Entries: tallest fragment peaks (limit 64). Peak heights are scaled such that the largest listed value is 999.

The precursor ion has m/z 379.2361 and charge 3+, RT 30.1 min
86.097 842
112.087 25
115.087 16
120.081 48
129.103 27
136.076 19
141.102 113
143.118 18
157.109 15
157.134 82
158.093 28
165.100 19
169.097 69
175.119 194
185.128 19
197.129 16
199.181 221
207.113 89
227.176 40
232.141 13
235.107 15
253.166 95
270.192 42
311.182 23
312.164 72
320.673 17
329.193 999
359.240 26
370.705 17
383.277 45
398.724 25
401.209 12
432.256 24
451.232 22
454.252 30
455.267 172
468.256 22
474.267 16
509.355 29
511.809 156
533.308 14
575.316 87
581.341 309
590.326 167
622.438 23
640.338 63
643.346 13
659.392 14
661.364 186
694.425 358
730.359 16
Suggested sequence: ILIRPVDPGR, high
Calculated monoisotopic mass: 1134.6873 Da; Precursor error: -0.8 ppm; Cleavages seen: 7 of 9; Protein match: VOC domain-containing protein (FRAAL3816, Q0RJ54); Location: 10-19; Taxon: Frankia alni; Measured neutral mass: 1134.686 Da; Residues whose order the peaks leave open: P5-D7
Annotation: 86.097 imm(L/I), 112.087 imm(R-NH3), 157.109 y1-H2O, 158.093 y1-NH3, 165.100 y3++, 175.119 y1, 197.129 internal PV, 199.181 a2, 227.176 b2, 232.141 y2, 270.192 internal IR, 311.182 y3-H2O, 312.164 y3-NH3, 320.673 y6++, 329.193 y3, 383.277 internal LIR, 398.724 y7++, 455.267 y8++, 468.256 internal RPVD, 511.809 y9++, 640.338 y6

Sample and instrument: Organism(s): Frankia alni ACN14a. Peptides were generated by digestion with trypsin. The mass spectrometer was Q Exactive.